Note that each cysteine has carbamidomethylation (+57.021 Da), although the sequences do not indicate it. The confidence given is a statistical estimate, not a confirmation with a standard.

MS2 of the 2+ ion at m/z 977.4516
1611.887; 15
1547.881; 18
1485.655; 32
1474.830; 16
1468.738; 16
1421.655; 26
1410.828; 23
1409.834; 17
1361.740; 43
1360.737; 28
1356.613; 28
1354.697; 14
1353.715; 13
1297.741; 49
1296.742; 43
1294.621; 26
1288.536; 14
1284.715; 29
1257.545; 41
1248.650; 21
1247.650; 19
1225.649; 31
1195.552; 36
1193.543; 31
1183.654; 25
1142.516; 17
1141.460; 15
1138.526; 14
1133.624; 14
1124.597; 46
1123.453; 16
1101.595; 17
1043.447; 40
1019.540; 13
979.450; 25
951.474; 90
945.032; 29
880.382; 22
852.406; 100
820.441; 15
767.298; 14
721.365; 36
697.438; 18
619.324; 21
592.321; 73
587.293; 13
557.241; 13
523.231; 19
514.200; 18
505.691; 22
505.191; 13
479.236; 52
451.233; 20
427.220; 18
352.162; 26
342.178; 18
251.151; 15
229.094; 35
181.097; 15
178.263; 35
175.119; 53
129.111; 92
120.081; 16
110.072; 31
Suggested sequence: GNPTVEVDVYLEDGSM(+15.99)GR
P(correct): 0.99
PTMs: oxidation on M16; Molecular formula: C81H128N22O32S; Monoisotopic mass: 1952.8786 Da; Error: +5.2 ppm; From protein: Enolase (eno, Q2K8W9); Protein positions: 17-34; Precursor neutral mass: 1952.889 Da; Order not fixed by the main ion series: G1-V5, E12-D13, G14-G17
Interpreted peaks:
* 175.119 = y1
* 352.162 = b4-18
* 451.233 = b5-18
* 523.231 = y5
* 767.298 = y7
* 880.382 = y8
* 979.450 = y9-64
* 1043.447 = y9
* 1142.516 = y10
* 1193.543 = y11-64
* 1257.545 = y11
* 1356.613 = y12
* 1421.655 = y13-64
* 1485.655 = y13
Likely co-fragmented peptide: NNIHIIDLAQTVPM(+15.99)LSR [z=2] - b2 229.094, b3 342.178, b4 479.236, b5 592.321, y5 619.324

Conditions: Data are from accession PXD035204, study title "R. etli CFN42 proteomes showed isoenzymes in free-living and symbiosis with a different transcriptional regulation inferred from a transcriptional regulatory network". Species: Rhizobium etli CFN 42. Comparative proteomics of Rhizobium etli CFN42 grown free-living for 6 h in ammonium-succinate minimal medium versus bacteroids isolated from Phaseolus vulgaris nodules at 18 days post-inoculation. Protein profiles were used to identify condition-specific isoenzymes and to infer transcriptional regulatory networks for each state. Conditions of this sample: strain: CFN42; material: free-living cells; setting: free-living culture; time: 6 h growth; medium: minimal medium with ammonium chloride and succinate. The protease used was trypsin. Recorded with HCD fragmentation (instrument: LTQ).